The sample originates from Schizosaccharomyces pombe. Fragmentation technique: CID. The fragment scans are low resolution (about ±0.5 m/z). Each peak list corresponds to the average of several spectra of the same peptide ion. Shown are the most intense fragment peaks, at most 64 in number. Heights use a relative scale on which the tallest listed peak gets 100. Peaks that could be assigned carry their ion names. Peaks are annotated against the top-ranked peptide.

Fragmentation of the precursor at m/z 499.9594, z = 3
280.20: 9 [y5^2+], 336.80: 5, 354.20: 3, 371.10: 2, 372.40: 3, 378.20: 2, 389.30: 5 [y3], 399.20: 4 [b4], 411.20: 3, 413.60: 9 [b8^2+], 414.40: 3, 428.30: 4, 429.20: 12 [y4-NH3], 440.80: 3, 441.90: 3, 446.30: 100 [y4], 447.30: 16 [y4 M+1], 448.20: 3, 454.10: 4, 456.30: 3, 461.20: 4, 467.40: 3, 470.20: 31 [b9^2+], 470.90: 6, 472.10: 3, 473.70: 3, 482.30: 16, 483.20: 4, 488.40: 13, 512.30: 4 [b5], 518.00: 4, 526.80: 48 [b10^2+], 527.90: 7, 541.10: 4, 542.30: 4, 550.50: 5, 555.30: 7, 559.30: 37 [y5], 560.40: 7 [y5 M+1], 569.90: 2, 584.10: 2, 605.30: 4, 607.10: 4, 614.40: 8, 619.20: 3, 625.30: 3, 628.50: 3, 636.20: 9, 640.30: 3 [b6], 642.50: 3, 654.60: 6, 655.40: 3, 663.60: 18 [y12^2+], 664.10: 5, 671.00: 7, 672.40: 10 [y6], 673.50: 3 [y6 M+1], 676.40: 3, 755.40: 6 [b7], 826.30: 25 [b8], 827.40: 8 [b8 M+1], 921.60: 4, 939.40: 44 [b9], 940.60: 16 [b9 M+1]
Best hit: TALLLQDALLGQNK
Est. probability: 99%
Species: Schizosaccharomyces pombe
Order not fixed by the main ion series: T1-A2, Q12-K14